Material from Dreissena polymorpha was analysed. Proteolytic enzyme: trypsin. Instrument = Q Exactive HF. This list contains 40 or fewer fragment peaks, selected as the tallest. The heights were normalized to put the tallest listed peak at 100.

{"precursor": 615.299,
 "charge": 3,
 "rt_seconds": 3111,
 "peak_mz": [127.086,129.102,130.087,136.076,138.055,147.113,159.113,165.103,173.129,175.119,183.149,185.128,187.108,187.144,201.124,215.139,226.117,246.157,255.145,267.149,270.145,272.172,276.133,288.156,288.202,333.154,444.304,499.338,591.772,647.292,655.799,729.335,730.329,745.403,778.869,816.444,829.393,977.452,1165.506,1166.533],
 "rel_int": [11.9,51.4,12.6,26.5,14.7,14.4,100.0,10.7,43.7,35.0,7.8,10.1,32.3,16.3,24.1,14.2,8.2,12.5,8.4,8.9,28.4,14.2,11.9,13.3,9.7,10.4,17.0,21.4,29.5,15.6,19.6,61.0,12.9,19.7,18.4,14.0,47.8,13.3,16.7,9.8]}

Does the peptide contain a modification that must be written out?
Yes. Present: carbamidomethylation on C11.

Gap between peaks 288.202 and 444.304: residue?
Difference 156.102, in line with arginine (R) (residue mass 156.101).

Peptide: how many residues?
Length: 16 residues.

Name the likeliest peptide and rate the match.
SVTVFQGMSSC(cam)TDRLR
Probability correct: 0.99

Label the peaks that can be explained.
175.119 y1, 288.202 y2, 444.304 y3, 591.772 y10^2+, 655.799 y11^2+, 729.335 y12^2+, 778.869 y13^2+, 829.393 y14^2+, 187.108 b2, 288.156 b3, 977.452 y8-NH3, 1165.506 y10-NH3, 647.292 y11-NH3^2+, 270.145 b3-H2O, 159.113 a2, 173.129 VT-CO internal, 201.124 VT internal, 276.133 FQ internal, 333.154 FQG internal

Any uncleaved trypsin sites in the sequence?
Missed after R14; count 1.